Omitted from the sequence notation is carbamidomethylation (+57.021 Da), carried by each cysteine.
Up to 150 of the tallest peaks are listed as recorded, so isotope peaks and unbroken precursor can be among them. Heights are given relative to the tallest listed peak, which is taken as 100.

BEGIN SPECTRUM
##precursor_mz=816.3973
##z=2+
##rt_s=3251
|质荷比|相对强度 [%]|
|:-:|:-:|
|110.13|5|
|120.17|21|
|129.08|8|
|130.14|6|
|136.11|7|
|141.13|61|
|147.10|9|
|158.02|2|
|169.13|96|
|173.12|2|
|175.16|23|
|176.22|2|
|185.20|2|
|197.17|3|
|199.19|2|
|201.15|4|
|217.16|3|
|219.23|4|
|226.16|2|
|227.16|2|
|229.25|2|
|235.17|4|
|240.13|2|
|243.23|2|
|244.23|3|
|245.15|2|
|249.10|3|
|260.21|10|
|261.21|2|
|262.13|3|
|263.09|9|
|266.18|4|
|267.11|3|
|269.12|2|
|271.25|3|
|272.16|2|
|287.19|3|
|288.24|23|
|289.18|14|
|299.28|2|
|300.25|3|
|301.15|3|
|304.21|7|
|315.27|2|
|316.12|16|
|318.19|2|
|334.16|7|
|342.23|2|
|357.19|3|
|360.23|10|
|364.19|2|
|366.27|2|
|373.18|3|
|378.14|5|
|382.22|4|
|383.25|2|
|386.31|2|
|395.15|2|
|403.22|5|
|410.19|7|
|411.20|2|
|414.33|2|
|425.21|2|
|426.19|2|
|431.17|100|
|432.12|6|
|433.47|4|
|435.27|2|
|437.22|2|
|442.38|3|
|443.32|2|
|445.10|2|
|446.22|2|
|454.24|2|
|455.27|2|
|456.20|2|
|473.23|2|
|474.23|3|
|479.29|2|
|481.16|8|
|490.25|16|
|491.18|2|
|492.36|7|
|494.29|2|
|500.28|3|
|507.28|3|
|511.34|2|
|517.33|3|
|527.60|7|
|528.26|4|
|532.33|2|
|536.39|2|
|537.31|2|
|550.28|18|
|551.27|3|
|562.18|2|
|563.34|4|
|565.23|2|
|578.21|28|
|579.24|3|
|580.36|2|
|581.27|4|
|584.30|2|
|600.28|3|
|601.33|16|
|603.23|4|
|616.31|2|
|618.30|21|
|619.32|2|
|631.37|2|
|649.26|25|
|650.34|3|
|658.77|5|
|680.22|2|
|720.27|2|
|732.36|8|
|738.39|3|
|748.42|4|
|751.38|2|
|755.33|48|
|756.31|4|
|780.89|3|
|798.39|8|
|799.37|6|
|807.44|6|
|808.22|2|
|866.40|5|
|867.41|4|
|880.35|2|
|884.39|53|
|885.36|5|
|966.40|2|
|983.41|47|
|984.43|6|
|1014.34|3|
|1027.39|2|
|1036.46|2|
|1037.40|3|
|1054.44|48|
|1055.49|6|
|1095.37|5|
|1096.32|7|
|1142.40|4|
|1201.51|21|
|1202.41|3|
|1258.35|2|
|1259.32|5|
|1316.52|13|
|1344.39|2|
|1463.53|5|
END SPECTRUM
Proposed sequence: [Delta:H(2)C(2)]-AAFDFAVEHQSVER
Certainty: fairly confident, 90%
PTMs: an acetaldehyde adduct on the N-terminus
Theoretical neutral mass: 1630.7740 Da
Intensity explained: 67%
Bond coverage: 11 of 13
Order not shown by the fragments: A1-A2, S11-V12
Ion assignments: 431.17 b4, 169.13 b2, 141.13 a2, 884.39 y7, 1054.44 y9, 755.33 y6, 983.41 y8, 578.21 b5, 649.26 b6, 288.24 a3, 175.16 y1, 1201.51 y10, 618.30 y5, 120.17 imm(F), 550.28 a5, 601.33 y10^2 or y5-NH3, 490.25 y4, 316.12 b3, 1316.52 y11, 732.36 y12^2, 304.21 y2, 984.43 y8+i, 432.12 b4+i, 1055.49 y9+i, 866.40 y7-H2O, 885.36 y7+i, 110.13 imm(H), 756.31 y6+i, 1142.40 b10, 748.42 b7, 579.24 b5+i, 650.34 b6+i, 600.28 y5-H2O, 1014.34 b9, 1202.41 y10+i, 473.23 y4-NH3, 619.32 y5+i, 966.40 y8-NH3, 1036.46 y9-H2O, 491.18 y4+i

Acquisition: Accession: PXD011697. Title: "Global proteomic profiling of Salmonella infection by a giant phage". The origin of the sample is Salmonella phage SPN3US. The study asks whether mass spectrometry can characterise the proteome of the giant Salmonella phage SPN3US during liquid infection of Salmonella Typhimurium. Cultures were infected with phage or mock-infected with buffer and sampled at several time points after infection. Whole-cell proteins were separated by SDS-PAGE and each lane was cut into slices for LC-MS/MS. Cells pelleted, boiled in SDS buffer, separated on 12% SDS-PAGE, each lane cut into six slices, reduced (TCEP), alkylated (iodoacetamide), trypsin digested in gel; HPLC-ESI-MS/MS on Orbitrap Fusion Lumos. Recorded for this sample: material: cells; medium: M9CA medium with glucose. The protein sample was treated with trypsin for digestion. Measurements were performed with Orbitrap Fusion Lumos as the instrument. Fragment masses are of low resolution, good to about 0.5 m/z.